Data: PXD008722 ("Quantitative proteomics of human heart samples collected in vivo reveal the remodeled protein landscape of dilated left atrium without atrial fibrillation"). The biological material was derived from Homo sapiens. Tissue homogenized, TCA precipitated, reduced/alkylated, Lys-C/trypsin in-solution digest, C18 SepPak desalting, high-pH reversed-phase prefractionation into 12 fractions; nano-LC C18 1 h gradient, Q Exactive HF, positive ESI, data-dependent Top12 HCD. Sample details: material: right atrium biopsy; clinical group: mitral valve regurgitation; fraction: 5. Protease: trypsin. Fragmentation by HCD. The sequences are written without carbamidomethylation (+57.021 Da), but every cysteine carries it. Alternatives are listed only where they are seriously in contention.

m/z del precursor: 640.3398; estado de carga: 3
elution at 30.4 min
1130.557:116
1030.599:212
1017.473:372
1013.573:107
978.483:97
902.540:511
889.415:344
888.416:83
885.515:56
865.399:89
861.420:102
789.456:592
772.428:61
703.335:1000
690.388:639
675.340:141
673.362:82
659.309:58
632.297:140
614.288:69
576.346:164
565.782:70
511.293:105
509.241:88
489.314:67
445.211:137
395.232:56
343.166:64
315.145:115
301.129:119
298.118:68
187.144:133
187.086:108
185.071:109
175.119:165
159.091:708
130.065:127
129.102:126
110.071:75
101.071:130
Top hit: RESGTTAWQLVNSSVKR [confident]
Theoretical neutral mass: 1918.0021 Da; Precursor error: -2.3 ppm; Matched intensity: 83%; Protein's organism: Homo sapiens; Precursor neutral mass: 1917.998 Da; Residues the ladder does not order: R1-T6, S14-K16
Fragment annotation: b7+ (703.335); Imm-W (159.091); y6+ (690.388); y7+ (789.456); y8+ (902.540); b9+ (1017.473); b8+ (889.415); y9+ (1030.599); y1+ (175.119); y5+ (576.346); a7+ (675.340); b6+ (632.297); b8++ (445.211); Imm-Q (101.071); b10+ (1130.557); int. WQ (315.145); y9-NH3+ (1013.573); a8+ (861.420); b9++ (509.241); y6-NH3+ (673.362); b10++ (565.782); b6-H2O+ (614.288); y4+ (489.314); b7-H2O++ (343.166); y7-NH3+ (772.428); y7++ (395.232); y8-NH3+ (885.515)